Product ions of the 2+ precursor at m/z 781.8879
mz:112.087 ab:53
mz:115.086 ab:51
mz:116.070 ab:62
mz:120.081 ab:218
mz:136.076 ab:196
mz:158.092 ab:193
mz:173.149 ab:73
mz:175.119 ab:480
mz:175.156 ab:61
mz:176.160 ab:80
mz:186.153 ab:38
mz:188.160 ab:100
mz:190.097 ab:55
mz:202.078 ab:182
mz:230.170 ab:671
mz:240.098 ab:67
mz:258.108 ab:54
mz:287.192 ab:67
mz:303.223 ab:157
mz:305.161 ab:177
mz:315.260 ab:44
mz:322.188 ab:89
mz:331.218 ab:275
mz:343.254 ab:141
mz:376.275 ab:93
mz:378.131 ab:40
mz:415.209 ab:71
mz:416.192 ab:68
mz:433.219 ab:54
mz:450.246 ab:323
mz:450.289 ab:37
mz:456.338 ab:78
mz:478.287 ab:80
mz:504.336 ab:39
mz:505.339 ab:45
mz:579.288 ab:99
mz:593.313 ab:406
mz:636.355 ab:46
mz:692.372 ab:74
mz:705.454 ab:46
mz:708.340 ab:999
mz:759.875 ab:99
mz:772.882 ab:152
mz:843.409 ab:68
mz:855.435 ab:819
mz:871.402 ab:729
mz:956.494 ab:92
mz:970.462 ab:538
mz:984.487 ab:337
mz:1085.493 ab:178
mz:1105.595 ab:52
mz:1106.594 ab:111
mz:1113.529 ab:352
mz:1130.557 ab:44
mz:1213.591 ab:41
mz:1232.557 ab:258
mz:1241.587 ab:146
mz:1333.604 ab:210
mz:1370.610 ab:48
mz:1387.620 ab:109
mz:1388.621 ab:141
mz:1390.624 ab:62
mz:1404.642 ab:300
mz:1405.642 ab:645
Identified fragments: y1+ (175.12), y2+ (322.19), y3+ (450.25), y4+ (579.29), y5+ (692.37), y6+ (855.44), y7+ (970.46), y8+ (1085.49), y9+ (1232.56), b1+ (331.22), b2+ (478.29), b3+ (593.31), b4+ (708.34), b5+ (871.40), b6+ (984.49), b7+ (1113.53), b8+ (1241.59), y1-NH3+ (158.09), y2-NH3+ (305.16), y3-NH3+ (433.22), a1+ (303.22), a2+ (450.29), a5+ (843.41), a6+ (956.49), a8+ (1213.59), p-H2O++ (772.88), int. EQ-H2O (240.10), int. EQ (258.11), int. FDD (378.13), imm. R-NH3 (112.09), imm. F (120.08), imm. Y (136.08), tag ion (230.17)
Best match: [TMT6plex]-TFDDYIEQFR (confident)
Modifications: a TMT 6/10/11-plex tag on the N-terminus; Elemental formula: C69[13C]4H104N15[15N]O22; Explained intensity: 72%; Cleavages seen: 9 of 9; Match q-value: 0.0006; Neutral mass: 1561.761 Da; Order not shown by the fragments: none

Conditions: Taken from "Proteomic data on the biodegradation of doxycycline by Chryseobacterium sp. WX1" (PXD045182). The biological material was derived from Chryseobacterium sp. P567. Protein digestion was performed with trypsin. Instrument and fragmentation method: Orbitrap Exploris 480, HCD.